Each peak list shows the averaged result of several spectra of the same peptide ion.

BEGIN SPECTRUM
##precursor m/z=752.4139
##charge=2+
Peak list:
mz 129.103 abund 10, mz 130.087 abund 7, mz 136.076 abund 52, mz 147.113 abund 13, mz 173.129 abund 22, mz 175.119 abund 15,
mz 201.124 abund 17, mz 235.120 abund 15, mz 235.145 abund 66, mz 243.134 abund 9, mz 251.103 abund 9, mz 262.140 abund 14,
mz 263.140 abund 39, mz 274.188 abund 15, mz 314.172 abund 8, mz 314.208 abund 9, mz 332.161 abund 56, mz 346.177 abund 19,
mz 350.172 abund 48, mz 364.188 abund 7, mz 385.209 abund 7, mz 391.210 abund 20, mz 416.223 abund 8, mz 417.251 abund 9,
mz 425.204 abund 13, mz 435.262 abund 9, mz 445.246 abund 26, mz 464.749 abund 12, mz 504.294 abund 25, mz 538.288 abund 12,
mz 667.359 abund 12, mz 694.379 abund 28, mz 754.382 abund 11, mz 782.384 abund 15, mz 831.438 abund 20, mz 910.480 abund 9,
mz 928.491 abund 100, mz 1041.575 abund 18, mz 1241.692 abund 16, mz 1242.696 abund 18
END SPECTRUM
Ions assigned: 147.113 [y_1 +K], 262.140 [y_2 +D], 425.204 [y_3 +Y], 538.288 [y_4 +I], 694.379 [y_6 +GV], 831.438 [y_7 +H], 416.223 [y_7++], 928.491 [y_8 +P], 464.749 [y_8++], 1041.575 [y_9 +L], 1241.692 [y_11 +SI], 263.140 [b_2 +VY], 350.172 [b_3 +S], 1242.696 [b_11], 129.103 [y_1-H2O], 130.087 [y_1-NH3], 910.480 [y_8-H2O], 332.161 [b_3-H2O], 445.246 [b_4-H2O], 235.145 [a_2], 173.129 [int SI-CO], 201.124 [int SI], 235.120 [int PH], 251.103 [int YS], 314.208 [int SIL], 346.177 [int YSI-H2O], 364.188 [int YSI], 391.210 [int PHGV], 504.294 [int PHGVI], 667.359 [int PHGVIY], 136.076 [imm(Y)]
Likeliest peptide: VYSILPHGVIYDK
P(correct): 99%
Mods: none | Formula: C72H110N16O19 | Matched intensity: 88% | Backbone bonds with an ion: 10 of 12 | Organism: Homo sapiens

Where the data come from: The origin of the sample is Homo sapiens. Fragmentation mode: HCD.